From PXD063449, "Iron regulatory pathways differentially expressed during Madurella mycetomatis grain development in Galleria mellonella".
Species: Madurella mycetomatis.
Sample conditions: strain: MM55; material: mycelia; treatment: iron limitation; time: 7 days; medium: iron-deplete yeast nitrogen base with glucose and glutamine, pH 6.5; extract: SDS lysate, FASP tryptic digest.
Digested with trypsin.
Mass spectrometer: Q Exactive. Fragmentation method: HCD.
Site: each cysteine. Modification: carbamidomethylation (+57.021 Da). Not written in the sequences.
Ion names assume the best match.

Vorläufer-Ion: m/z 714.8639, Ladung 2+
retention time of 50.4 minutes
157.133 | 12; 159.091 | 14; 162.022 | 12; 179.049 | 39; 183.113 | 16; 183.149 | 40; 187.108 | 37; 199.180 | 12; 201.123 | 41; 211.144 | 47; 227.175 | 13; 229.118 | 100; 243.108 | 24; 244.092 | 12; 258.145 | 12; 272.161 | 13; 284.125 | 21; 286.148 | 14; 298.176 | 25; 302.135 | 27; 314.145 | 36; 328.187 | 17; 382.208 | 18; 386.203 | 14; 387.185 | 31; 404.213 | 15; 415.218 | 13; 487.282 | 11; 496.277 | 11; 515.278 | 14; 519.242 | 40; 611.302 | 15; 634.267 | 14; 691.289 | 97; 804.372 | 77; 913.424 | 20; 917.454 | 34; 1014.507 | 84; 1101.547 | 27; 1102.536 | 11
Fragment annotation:
404.213 → y3 +QEK
519.242 → y4 +D
634.267 → y5 +D
691.289 → y6 +G
804.372 → y7 +L
917.454 → y8 +L
1014.507 → y9 +P
1101.547 → y10 +S
229.118 → b2 +ID
328.187 → b3 +V
415.218 → b4 +S
258.145 → y2-H2O
386.203 → y3-H2O
387.185 → y3-NH3
201.123 → a2
183.149 → int(PL-CO)
187.108 → int(VS)
199.180 → int(LL-CO)
211.144 → int(PL)
227.175 → int(LL)
244.092 → int(DQ)
284.125 → int(DVS-H2O)
298.176 → int(SPL)
302.135 → int(DVS)
496.277 → int(PLLGD)
611.302 → int(PLLGDD)
Interpretation: IDVSPLLGDDQEK
Confidence in the match: 0.99
Also possible: nothing close
Formula: C61H101N15O24
Calculated monoisotopic mass: 1427.7144 Da
Precursor error: -0.8 ppm
Matched intensity: 78%
Backbone bonds with an ion: 9 of 12
Protein's organism: Madurella mycetomatis